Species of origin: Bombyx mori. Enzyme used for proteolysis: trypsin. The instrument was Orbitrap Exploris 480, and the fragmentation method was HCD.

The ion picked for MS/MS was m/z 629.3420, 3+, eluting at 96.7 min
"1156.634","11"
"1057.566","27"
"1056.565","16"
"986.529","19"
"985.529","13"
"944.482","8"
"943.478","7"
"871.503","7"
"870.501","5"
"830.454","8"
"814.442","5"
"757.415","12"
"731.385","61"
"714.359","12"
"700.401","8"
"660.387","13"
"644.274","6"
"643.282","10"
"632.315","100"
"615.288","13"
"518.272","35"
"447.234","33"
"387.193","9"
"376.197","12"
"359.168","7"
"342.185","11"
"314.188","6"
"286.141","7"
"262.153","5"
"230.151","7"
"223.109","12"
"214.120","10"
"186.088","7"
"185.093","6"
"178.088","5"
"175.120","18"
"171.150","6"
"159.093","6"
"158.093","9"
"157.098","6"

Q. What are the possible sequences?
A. GDITKLEIDAVVNAANSR (confidence 99%)

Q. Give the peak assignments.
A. 175.120 (y1), 262.153 (y2), 376.197 (y3), 447.234 (y4), 518.272 (y5), 632.315 (y6), 731.385 (y7), 830.454 (y8), 286.141 (b3), 387.193 (b4), 757.415 (b7), 870.501 (b8), 985.529 (b9), 1056.565 (b10), 158.093 (y1-NH3), 359.168 (y3-NH3), 615.288 (y6-NH3), 714.359 (y7-NH3), 186.088 (int NA), 214.120 (int VN), 230.151 (int TK)

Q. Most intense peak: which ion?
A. The ion y6 accounts for m/z 632.315: the last 6 residues (NAANSR), charge 1+.

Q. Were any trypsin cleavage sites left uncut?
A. The chain stayed uncut after K5, which makes 1.

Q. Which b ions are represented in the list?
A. b3, b4, b7, b8, b9 and b10.